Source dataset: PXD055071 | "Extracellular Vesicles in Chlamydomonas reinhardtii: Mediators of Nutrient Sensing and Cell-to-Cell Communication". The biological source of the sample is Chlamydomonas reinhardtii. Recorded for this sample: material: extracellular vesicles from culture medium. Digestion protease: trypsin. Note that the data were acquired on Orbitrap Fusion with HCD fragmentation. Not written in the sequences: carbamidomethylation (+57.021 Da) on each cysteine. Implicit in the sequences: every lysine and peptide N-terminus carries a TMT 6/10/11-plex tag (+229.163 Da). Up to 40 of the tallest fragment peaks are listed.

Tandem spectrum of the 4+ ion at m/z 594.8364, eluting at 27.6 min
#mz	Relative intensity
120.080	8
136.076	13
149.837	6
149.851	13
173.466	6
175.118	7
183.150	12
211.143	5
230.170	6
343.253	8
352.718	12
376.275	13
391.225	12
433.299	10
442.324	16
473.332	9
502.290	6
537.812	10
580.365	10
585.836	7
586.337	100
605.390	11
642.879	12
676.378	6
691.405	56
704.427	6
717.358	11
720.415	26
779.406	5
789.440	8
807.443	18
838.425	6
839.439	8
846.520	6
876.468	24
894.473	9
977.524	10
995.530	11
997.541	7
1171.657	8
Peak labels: y1 +R (175.118); y4 +GKD (704.427); y4 2+ (352.718); y7 2+ +LAD (502.290); y8 2+ +A (537.812); y9 +P (1171.657); y9 2+ (586.337); y9 3+ (391.225); y10 2+ +L (642.879); y11 2+ +P (691.405); b1 +L (343.253); b2 +V (442.324); b3 +Y (605.390); b4 +D (720.415); b5 +S (807.443); b6 +S (894.473); b7 +T (995.530); b5-H2O (789.440); b6-H2O (876.468); b7-H2O (977.524); internal PL-CO (183.150); internal PL (211.143); imm. Y (136.076); cleaved tag (230.170)
Plausible peptides: {"LVYDSSTPLPALADGKDR": "99%"}
Mods: only the fixed ones; Molecular formula: C100[13C]8H176N24[15N]2O33; Calculated mass: 2375.3102 Da; Backbone bonds with an ion: 13 of 17; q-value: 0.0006; Precursor neutral mass: 2375.316 Da; Residues the ladder does not order: L12-D14, G15-D17